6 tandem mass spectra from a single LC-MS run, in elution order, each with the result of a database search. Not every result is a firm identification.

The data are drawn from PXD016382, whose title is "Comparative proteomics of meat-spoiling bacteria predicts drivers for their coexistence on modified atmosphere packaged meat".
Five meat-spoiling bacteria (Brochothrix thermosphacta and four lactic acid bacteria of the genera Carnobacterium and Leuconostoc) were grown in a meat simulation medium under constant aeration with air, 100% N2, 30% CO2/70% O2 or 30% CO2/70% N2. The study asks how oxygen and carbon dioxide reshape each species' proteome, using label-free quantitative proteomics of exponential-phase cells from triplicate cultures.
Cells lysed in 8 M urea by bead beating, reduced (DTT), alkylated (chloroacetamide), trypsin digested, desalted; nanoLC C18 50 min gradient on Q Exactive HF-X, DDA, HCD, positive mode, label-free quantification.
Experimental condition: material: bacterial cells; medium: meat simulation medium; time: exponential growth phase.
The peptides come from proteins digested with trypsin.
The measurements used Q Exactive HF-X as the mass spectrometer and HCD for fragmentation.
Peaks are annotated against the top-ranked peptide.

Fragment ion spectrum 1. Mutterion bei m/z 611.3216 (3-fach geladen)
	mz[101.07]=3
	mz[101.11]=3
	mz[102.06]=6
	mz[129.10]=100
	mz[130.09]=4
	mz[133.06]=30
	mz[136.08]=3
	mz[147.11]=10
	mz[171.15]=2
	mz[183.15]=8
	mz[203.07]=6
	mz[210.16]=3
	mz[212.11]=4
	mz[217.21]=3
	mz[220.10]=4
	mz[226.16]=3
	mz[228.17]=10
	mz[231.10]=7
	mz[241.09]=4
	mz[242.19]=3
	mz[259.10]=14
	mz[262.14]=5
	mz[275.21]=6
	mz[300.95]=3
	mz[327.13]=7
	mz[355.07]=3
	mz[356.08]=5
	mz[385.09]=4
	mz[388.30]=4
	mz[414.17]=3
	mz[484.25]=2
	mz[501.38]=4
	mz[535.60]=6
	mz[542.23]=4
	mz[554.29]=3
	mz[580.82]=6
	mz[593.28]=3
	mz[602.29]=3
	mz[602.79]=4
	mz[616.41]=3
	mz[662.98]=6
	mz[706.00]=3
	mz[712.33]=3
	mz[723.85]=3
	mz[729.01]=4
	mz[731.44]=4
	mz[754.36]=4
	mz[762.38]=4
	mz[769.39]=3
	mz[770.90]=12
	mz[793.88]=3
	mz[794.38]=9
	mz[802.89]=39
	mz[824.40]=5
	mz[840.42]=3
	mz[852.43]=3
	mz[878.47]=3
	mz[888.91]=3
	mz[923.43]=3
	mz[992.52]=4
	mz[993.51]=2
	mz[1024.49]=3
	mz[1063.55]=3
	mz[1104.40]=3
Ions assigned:
147.11	y1
275.21	y2
388.30	y3
501.38	y4
616.41	y5
731.44	y6
878.47	y7
992.52	y8
1063.55	y9
754.36	y13^2+
802.89	y14^2+
535.60	y14^3+
852.43	y15^2+
228.17	b2
554.29	b5
769.39	b7
840.42	b8
129.10	y1-H2O
130.09	y1-NH3
770.90	y14-CH4SO^2+
793.88	y14-H2O^2+
794.38	y14-NH3^2+
210.16	b2-H2O
101.11	a1
327.13	PND internal
414.17	PNDS internal
542.23	PNDSQ internal
101.07	imm Q
Rank 1: KVPNDSQANM(ox)DDILKK - confident, 99%

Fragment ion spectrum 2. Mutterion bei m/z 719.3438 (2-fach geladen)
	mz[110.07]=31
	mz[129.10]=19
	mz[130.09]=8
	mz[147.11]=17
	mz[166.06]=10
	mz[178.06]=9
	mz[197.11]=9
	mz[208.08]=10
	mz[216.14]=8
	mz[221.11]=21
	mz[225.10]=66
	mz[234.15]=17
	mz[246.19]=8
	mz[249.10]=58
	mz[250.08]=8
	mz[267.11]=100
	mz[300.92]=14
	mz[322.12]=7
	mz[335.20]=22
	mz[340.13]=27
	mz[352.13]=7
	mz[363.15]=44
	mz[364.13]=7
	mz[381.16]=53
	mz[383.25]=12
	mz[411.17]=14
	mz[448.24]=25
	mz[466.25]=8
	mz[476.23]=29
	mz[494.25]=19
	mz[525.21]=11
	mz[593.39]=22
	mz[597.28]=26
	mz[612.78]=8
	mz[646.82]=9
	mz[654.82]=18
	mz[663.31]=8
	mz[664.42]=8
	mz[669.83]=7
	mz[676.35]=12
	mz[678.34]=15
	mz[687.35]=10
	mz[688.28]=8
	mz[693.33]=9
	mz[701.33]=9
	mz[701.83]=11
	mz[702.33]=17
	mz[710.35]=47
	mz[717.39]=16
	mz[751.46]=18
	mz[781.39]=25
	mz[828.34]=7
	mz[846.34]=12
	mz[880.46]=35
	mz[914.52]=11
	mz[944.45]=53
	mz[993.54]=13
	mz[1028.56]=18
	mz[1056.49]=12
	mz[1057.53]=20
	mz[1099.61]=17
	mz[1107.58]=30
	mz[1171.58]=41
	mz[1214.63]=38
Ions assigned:
147.11	y1
234.15	y2
335.20	y3
710.35	y6
781.39	y7
944.45	y8
1057.53	y9
1171.58	y10
654.82	y11^2+
267.11	b2
381.16	b3
494.25	b4
129.10	y1-H2O
130.09	y1-NH3
216.14	y2-H2O
717.39	y7-CH4SO
880.46	y8-CH4SO
993.54	y9-CH4SO
1107.58	y10-CH4SO
249.10	b2-H2O
363.15	b3-H2O
364.13	b3-NH3
476.23	b4-H2O
466.25	a4
687.35	p-CH4SO^2+
110.07	imm H
Rank 1: EHNIYAEM(ox)VTSK - fairly confident, 90%

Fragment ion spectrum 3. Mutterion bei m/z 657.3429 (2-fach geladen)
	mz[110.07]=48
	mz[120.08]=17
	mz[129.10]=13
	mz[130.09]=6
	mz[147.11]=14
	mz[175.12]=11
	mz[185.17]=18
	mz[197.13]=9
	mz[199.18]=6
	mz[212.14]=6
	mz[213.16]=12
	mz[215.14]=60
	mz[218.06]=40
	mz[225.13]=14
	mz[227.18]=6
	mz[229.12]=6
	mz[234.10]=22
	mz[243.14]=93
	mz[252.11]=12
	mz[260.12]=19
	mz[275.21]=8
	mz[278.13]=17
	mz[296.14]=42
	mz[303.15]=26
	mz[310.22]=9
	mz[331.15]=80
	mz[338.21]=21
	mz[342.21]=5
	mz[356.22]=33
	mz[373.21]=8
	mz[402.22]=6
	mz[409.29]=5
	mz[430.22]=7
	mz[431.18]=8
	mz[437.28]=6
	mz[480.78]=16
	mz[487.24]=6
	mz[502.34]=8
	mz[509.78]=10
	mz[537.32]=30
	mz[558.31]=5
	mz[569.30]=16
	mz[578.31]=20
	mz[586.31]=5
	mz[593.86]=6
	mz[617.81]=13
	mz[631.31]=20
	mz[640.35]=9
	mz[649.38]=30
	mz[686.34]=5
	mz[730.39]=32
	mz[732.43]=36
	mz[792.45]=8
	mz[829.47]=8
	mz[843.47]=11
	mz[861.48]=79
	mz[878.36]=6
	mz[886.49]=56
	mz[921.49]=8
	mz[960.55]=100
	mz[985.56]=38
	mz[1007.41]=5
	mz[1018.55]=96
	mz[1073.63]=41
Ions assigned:
175.12	y1
792.45	y7
921.49	y8
1018.55	y9
509.78	y9^2+
578.31	y10^2+
296.14	b3
569.30	y10-H2O^2+
278.13	b3-H2O
110.07	imm H
120.08	imm F
Rank 1: GTHPENTLAAFR - fairly confident, 90%

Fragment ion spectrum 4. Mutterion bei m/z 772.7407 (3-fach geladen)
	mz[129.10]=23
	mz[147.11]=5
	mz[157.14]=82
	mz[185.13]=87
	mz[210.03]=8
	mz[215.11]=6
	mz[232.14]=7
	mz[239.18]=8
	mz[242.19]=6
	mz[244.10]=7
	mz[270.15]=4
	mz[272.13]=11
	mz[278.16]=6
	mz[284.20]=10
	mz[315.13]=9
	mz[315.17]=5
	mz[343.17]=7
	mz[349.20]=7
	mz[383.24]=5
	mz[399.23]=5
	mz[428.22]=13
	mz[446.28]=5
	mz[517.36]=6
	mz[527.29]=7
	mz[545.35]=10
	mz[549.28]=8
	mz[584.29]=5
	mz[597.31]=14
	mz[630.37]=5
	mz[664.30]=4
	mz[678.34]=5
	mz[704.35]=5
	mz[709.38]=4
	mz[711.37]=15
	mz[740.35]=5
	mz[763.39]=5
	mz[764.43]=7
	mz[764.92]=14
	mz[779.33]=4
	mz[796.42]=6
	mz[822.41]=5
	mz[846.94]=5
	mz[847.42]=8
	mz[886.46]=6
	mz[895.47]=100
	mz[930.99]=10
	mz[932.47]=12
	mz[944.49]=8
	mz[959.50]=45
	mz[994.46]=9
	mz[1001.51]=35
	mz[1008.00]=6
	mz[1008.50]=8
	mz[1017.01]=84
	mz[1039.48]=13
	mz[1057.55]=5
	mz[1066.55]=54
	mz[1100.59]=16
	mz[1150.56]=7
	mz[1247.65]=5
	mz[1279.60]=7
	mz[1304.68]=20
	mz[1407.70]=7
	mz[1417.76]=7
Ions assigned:
147.11	y1
278.16	y2
349.20	y3
549.28	y5
664.30	y6
779.33	y7
994.46	y9
1150.56	y11
1279.60	y12
1407.70	y13
704.35	y13^2+
846.94	y16^2+
895.47	y17^2+
930.99	y18^2+
959.50	y19^2+
1017.01	y20^2+
678.34	y20^3+
1066.55	y21^2+
711.37	y21^3+
185.13	b2
284.20	b3
399.23	b4
527.29	b6
129.10	y1-H2O
886.46	y17-H2O^2+
1008.00	y20-H2O^2+
1008.50	y20-NH3^2+
1057.55	y21-H2O^2+
157.14	a2
215.11	VD internal
244.10	DGA internal
270.15	APT internal
272.13	VDG internal
315.17	KEG internal
343.17	VDGA internal
383.24	PTAI internal
Rank 1: ALVDGAPTAIKEGVSKDDAEAMK - tentative, 50% / ALVDGAPTALKEGVSKDDAEAMK - tentative, 50%
I/L variants: identical fragment masses.
Likely co-fragmented peptide: KLGFVGGQEGEVIGR (2+), giving y2 232.14, b2 242.19, b4 446.28, b5 545.35, y9 944.49, y10 1001.51, y11 1100.59, y12 1247.65, y13 1304.68, y14 1417.76

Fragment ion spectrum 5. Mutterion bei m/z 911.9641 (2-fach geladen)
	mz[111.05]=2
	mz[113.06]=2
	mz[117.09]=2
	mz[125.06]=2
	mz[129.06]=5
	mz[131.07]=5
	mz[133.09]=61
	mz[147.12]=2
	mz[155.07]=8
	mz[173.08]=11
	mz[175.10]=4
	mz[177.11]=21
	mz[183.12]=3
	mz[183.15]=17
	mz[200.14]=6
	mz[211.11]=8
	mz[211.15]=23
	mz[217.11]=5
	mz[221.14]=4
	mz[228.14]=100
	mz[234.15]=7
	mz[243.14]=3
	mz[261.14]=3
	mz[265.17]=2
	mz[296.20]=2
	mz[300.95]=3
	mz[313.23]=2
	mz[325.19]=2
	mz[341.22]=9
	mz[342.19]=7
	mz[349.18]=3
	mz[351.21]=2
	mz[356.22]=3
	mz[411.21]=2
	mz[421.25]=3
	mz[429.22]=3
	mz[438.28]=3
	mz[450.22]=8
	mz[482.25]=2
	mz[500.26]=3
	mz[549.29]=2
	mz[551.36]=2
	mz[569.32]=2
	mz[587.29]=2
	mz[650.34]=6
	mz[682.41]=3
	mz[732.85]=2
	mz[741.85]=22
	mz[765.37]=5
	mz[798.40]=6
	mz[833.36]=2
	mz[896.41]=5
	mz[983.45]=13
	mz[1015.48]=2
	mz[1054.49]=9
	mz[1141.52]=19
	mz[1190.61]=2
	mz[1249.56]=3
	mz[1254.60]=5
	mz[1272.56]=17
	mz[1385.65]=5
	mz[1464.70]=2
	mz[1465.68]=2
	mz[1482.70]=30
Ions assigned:
147.12	y1
234.15	y2
349.18	y3
450.22	y4
549.29	y5
650.34	y6
765.37	y7
896.41	y8
983.45	y9
1054.49	y10
1141.52	y11
1272.56	y12
1385.65	y13
1482.70	y14
741.85	y14^2+
798.40	y15^2+
228.14	b2
341.22	b3
438.28	b4
551.36	b5
682.41	b6
1464.70	y14-H2O
1465.68	y14-NH3
732.85	y14-H2O^2+
211.11	b2-NH3
421.25	b4-NH3
200.14	a2
313.23	a3
183.15	IP-CO internal
211.15	IP internal
325.19	NIP internal
342.19	PLM internal
429.22	PLMS internal
500.26	PLMSA internal
587.29	PLMSAS internal
Rank 1: LNIPLMSASMDTVTDSK - confident, 99%

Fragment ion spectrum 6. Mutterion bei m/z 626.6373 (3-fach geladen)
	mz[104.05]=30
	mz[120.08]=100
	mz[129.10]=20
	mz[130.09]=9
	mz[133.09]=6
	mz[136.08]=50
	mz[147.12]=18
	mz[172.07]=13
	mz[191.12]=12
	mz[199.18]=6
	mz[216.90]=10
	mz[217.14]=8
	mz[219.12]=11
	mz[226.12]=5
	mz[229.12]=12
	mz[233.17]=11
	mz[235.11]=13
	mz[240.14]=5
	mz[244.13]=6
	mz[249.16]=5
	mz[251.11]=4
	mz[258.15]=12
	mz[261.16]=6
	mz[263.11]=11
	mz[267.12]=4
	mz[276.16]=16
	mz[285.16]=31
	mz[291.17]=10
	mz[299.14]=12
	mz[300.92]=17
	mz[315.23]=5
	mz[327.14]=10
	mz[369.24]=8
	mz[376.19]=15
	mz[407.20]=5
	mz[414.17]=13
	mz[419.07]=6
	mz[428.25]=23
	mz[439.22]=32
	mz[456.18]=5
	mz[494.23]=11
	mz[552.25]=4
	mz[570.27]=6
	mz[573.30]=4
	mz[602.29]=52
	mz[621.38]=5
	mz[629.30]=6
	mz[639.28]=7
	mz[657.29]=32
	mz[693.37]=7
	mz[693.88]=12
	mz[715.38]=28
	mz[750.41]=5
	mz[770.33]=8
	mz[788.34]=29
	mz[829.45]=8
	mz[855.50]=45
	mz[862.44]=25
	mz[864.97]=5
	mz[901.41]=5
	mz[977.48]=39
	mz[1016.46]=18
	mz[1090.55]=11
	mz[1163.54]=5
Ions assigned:
147.12	y1
276.16	y2
439.22	y3
602.29	y4
715.38	y5
862.44	y6
977.48	y7
1090.55	y8
244.13	b2
494.23	b4
657.29	b5
788.34	b6
901.41	b7
1016.46	b8
129.10	y1-H2O
130.09	y1-NH3
258.15	y2-H2O
226.12	b2-H2O
639.28	b5-H2O
770.33	b6-H2O
629.30	a5
229.12	LD internal
233.17	FL-CO internal
235.11	DF-CO internal
251.11	SY internal
261.16	FL internal
263.11	DF internal
299.14	YY-CO internal
327.14	YY internal
376.19	LDF internal
414.17	SYY internal
456.18	YYE internal
104.05	imm M
120.08	imm F
136.08	imm Y
Rank 1: DKSYYMLDFLYYEK - confident, 99%